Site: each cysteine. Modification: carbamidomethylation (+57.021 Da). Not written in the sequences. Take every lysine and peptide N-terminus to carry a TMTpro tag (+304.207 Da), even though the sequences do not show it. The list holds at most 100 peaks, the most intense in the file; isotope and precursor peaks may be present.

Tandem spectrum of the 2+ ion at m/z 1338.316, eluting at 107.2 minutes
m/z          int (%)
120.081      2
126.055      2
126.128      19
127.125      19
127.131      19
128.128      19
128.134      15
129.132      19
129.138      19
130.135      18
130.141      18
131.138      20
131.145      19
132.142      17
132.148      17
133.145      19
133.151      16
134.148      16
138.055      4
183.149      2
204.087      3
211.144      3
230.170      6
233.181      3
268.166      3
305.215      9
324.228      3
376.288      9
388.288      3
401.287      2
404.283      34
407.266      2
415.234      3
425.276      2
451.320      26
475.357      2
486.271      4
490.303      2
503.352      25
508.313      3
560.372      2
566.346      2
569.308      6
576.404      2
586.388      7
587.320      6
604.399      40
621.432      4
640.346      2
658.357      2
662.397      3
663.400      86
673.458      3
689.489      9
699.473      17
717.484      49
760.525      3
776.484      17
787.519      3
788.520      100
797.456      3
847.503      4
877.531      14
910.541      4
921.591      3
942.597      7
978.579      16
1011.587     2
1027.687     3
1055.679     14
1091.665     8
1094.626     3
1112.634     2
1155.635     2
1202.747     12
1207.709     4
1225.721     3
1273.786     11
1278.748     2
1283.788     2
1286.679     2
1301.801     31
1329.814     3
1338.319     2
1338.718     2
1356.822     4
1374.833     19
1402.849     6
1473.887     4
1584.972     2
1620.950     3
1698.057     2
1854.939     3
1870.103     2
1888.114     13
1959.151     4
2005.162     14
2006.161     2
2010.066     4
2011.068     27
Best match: VVTIAPGLFATPLLTTLPDK (confident, 99%)
Modifications: only the fixed ones
Formula: C114[13C]14H213N23[15N]4O33
Share of listed intensity explained: 87%
Species: Rattus norvegicus
Stretches of unproven order: P6-G7, P12-L13
Interpreted peaks: 120.081 immonium F, 126.128 reporter, 127.125 reporter, 127.131 reporter, 128.128 reporter, 128.134 reporter, 129.132 reporter, 129.138 reporter, 130.135 reporter, 130.141 reporter, 131.138 reporter, 131.145 reporter, 132.142 reporter, 132.148 reporter, 133.145 reporter, 133.151 reporter, 134.148 reporter, 183.149 internal-PL-28, 211.144 internal-PL, 268.166 internal-PGL, 305.215 whole tag, 324.228 internal-PLL, 376.288 a1, 404.283 b1, 415.234 internal-PGLF, 425.276 internal-TPLL, 451.320 y1, 475.357 a2, 486.271 internal-PGLFA, 503.352 b2, 566.346 y2, 576.404 a3, 586.388 b3-18, 587.320 internal-PGLFAT, 604.399 b3, 663.400 y3, 689.489 a4, 699.473 b4-18, 717.484 b4, 760.525 a5, 776.484 y4, 788.520 b5, 877.531 y5, 942.597 b7, 978.579 y6, 1027.687 a8, 1055.679 b8, 1091.665 y7, 1202.747 b9, 1273.786 b10, 1283.788 y9-18, 1301.801 y9, 1329.814 prec-17(2+), 1338.319 prec(2+), 1356.822 b11-18, 1374.833 b11, 1402.849 y10, 1473.887 y11, 1584.972 b13, 1620.950 y12, 1698.057 b14, 1870.103 y15-18, 1888.114 y15, 1959.151 y16

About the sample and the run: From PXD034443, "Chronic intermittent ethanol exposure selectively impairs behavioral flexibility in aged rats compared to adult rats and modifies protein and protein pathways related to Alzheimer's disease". The sample under study is from Rattus norvegicus. Recorded for this sample: material: hippocampus; time: young adult (8 weeks old at start); tmt mix: ethanol gavage and water gavage rats; fraction: 2. Digestion was done with trypsin. The peptides were measured on Q Exactive HF.